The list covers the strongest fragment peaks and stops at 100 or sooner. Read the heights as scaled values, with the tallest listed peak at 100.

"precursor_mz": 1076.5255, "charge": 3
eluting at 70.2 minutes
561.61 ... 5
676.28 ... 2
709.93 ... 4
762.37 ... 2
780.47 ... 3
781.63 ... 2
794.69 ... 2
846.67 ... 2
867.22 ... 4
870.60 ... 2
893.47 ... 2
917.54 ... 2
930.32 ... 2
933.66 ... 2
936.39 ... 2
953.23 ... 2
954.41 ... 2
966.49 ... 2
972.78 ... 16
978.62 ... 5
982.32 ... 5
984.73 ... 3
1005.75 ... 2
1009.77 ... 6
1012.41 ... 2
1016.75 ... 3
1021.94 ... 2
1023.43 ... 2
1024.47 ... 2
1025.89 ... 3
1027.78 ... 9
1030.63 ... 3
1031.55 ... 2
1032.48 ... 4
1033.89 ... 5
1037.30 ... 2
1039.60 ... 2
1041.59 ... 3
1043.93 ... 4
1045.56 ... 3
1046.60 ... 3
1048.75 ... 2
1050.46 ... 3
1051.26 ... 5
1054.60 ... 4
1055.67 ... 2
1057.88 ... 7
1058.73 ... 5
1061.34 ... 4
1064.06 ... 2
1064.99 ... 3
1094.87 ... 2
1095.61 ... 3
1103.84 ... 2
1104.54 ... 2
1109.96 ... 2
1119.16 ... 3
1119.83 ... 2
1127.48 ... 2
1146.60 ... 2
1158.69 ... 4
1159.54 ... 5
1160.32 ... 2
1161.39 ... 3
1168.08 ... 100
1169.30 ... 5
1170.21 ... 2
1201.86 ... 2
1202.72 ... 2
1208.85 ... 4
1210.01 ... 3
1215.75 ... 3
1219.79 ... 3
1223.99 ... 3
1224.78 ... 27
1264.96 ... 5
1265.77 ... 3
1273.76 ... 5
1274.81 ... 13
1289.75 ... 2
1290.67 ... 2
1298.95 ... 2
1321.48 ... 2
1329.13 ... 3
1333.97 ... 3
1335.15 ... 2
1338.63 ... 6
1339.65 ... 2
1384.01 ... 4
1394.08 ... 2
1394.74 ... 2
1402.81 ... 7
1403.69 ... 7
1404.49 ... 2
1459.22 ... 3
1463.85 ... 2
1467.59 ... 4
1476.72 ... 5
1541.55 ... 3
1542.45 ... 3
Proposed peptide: no reliable match

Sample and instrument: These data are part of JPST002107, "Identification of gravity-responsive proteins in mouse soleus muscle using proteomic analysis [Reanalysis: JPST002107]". The specimen is from Mus musculus. Proteolytic enzyme: trypsin. The fragmentation method was CID, and the measurements were made on LTQ Orbitrap Elite. The fragment scans are low resolution (about ±0.5 m/z).